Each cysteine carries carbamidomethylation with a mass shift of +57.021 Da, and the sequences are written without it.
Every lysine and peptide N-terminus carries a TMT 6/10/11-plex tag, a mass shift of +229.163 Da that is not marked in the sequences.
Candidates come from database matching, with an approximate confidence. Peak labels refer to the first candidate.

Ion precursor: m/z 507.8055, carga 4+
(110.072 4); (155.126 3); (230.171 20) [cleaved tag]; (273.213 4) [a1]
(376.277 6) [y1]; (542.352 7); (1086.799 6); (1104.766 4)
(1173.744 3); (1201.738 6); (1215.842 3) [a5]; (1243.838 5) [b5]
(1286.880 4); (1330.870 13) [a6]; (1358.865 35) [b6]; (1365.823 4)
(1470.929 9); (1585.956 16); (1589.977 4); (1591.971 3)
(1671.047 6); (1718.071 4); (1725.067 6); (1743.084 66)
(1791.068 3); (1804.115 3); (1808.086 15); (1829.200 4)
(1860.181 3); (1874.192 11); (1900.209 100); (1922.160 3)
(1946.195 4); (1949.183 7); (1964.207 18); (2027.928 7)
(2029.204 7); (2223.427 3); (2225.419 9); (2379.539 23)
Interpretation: AKKVEDM[Oxidation]M[Oxidation]K
Match confidence: probable, 90%
Runners-up: nothing close
Mods: oxidation on M7 and oxidation on M8
Elemental formula: C77[13C]16H162N16[15N]4O24S2
Monoisotopic mass: 2027.1930 Da
Mass error: -0.1 ppm
Bonds covered: 3 of 8
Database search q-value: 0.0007
Organism: Homo sapiens
Precursor neutral mass: 2027.193 Da

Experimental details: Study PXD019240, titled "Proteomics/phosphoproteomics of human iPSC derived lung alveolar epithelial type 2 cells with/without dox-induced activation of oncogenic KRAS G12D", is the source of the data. Organism: Homo sapiens. The peptides come from proteins digested with trypsin. The instrument was Q Exactive HF-X. Fragment m/z values are singly charged equivalents where a charge could be assigned, and as recorded otherwise.